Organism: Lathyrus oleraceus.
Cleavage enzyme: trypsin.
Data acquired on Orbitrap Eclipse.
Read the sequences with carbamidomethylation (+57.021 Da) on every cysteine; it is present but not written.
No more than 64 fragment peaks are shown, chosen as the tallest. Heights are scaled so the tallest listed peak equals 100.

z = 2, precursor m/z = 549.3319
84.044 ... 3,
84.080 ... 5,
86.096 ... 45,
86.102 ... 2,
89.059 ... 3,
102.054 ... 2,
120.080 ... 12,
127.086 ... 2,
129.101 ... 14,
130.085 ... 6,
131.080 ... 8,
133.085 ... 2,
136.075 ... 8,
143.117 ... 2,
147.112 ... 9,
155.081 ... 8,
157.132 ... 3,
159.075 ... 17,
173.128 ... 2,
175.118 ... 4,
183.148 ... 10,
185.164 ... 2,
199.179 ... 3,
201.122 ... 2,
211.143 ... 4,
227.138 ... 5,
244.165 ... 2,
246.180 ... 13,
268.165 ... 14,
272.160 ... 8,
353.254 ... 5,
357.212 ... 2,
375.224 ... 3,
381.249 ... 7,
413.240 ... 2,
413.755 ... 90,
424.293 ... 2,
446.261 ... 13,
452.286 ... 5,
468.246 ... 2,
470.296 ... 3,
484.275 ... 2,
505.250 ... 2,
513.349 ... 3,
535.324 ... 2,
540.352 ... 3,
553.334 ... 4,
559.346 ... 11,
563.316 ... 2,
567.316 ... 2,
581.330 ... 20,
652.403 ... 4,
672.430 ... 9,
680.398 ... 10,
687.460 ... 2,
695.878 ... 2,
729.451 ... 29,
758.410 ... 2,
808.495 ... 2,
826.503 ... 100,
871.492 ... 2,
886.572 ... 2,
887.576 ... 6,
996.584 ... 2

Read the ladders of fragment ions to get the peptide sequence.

Since the precursor at m/z 549.3319 has charge 2+, its neutral mass is 1096.649 Da.

y series, read from the C-terminus, starting from water plus a proton (19.018):
y1 147.112: +128.094 = K
y2 246.180: +99.068 = V
y3 375.224: +129.044 = E
y4 446.261: +71.037 = A
y5 559.346: +113.085 = L/I
y6 672.430: +113.084 = L/I
y7 729.451: +57.021 = G
y8 826.503: +97.052 = P
Delta (MH+ - last y): 271.15 = an unread stretch

The b ladder begins at 1.007 (a proton) and is read from the N-terminus:
b2 159.075: +158.068 = a gap that could be A + S, or G + T
b3 272.160: +113.085 = L/I
b? 652.403: +380.243 = an unread stretch

From these steps alone: [gap 158.068]LPGLLAEVK. L stands for leucine or isoleucine, which have the same mass.

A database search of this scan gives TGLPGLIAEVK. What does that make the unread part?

158.068 Da is TG, whose residues add up to 158.069.
Whole peptide: calculated 1096.649 Da, measured 1096.649.

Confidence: confident
Matched peaks: imm. E-H2O = 84.044 | imm. K-NH3 = 84.080 | imm. L/I = 86.096 | imm. E = 102.054 | PG-CO internal = 127.086 | y1-H2O = 129.101 | y1-NH3 = 130.085 | a2 = 131.080 | y1 = 147.112 | PG internal = 155.081 | b2 = 159.075 | LP-CO internal = 183.148 | LP internal = 211.143 | a3 = 244.165 | y2 = 246.180 | GLP internal = 268.165 | b3 = 272.160 | y3-H2O = 357.212 | y3 = 375.224 | LPGL internal = 381.249 | IAEV internal = 413.240 | y8++ = 413.755 | y4 = 446.261 | PGLIA internal = 452.286 | y9++ = 470.296 | y5 = 559.346 | PGLIAE internal = 581.330 | b7 = 652.403 | y6 = 672.430 | y7 = 729.451 | y8-H2O = 808.495 | y8 = 826.503